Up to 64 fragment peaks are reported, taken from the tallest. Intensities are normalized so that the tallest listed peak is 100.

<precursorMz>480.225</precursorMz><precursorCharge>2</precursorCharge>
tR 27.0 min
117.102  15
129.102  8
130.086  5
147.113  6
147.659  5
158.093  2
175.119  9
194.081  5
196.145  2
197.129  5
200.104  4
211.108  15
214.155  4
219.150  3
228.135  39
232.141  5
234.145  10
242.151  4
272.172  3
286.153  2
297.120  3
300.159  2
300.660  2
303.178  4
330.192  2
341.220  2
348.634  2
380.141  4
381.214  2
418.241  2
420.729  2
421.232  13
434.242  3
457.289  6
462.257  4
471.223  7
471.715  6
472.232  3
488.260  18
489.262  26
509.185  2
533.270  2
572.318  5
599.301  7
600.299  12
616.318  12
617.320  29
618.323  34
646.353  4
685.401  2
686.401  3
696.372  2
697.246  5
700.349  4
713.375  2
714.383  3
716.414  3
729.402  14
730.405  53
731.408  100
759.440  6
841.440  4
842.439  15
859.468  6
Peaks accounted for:
y1-18: 129.10
p-18^2: 471.22
y1: 147.11
p-17^2: 471.72
y1-17: 130.09
b6-17: 697.25
y6: 700.35
b3-17: 380.14
y4: 434.24
b4-17: 509.19
b6-18^2: 348.63
Candidates, best first: {"QMHEMGVK": "90%"}
Mods: none; Backbone bonds with an ion: 3 of 7; Protein match: S-adenosylmethionine-dependent methyltransferase UmaA (umaA, Q6MX39); Species: Mycobacterium tuberculosis
Likely also present: VQIQGQAGR, charge 2, m/z 478.77; its peaks: y1 175.12, b2 228.14, y2 232.14, y3 303.18, b3 341.22, y5 488.26, y6 616.32, y7 729.40

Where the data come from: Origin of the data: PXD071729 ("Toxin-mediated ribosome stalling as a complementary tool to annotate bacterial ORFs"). Organism: Mycobacterium tuberculosis H37Rv. Enzyme: trypsin. Measurements were performed with Orbitrap Eclipse as the instrument.